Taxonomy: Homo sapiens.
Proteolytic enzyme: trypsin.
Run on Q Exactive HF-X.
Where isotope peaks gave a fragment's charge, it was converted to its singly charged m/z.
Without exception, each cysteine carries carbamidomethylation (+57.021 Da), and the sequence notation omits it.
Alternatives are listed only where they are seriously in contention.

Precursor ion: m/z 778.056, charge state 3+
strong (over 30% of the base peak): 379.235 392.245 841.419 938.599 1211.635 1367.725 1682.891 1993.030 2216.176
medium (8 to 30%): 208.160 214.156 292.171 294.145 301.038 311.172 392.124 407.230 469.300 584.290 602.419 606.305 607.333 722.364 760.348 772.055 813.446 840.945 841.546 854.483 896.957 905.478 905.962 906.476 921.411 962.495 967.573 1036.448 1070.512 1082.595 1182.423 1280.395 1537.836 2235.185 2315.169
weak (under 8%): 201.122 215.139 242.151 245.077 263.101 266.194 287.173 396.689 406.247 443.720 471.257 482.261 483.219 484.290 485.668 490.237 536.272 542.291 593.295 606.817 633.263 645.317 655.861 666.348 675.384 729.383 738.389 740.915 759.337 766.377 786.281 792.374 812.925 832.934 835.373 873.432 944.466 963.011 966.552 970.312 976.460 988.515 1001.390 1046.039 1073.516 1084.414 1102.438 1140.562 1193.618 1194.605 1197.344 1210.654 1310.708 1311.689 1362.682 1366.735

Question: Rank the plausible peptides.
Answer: QLS[+79.9663]LEGSGLGVEDLK[+4.0251]DNTPSGK[+4.0251]
Confidence: firm

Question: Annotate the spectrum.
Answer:
208.16,y2
392.25,y4
607.33,y6
722.36,y7
854.48,y8
967.57,y9
484.29,y9(2+)
1082.60,y10
1211.64,y11
1310.71,y12
655.86,y12(2+)
1367.73,y13
740.92,y14(2+)
1537.84,y15
812.93,y16(2+)
905.96,y18(2+)
962.50,y19(2+)
242.15,b2
1193.62,y11-H2O
1194.61,y11-NH3
832.93,y17-NH3(2+)
896.96,y18-H2O(2+)
1993.03,y20-H3PO4
311.17,b3-H3PO4
392.12,b3-NH3
633.26,b5-H2O
214.16,a2
772.06,precursor-H2O(3+)

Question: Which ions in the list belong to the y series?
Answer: y2, y4, y6, y7, y8, y9, y10, y11, y12, y13, y14, y15, y16, y18 and y19.

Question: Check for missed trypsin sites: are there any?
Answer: None present.

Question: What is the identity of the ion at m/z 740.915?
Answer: At m/z 740.915: y14(2+), corresponding to the last 14 residues (LGVEDLKDNTPSGK), charge 2+.